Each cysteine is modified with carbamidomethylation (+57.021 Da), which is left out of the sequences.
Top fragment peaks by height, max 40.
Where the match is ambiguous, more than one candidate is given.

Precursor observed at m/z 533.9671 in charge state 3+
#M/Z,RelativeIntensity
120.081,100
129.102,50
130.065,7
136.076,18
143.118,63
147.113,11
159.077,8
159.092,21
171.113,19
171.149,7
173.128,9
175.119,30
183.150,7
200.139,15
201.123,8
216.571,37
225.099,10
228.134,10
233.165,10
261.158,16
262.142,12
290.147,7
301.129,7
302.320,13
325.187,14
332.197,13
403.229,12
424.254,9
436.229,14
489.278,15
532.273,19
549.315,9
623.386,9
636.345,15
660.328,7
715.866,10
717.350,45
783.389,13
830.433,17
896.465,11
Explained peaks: 120.081 [immonium F], 175.119 [y1], 200.139 [b2], 290.147 [y2], 325.187 [PLN internal], 403.229 [y3], 424.254 [PLNV internal], 532.273 [y4], 623.386 [b6], 660.328 [y5], 717.350 [y6], 830.433 [y7]
Suggested sequence: AKPLNVFLGQEIDR (confidence 99%)
Molecular formula: C72H118N20O21
Precursor error: +0.9 ppm
Explained intensity: 39%
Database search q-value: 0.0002
Neutral mass: 1598.879 Da
Order not fixed by the main ion series: A1-K2, P3-V6

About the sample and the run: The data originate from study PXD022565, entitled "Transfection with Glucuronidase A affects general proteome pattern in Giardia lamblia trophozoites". Sample origin: Giardia duodenalis assemblage B. The sample: strain: WBC6; material: trophozoites; genotype: wild type (untransfected); medium: modified TYI-S-33. Digestion of the proteins employed trypsin. Precursors were fragmented using HCD; instrument: Q Exactive HF.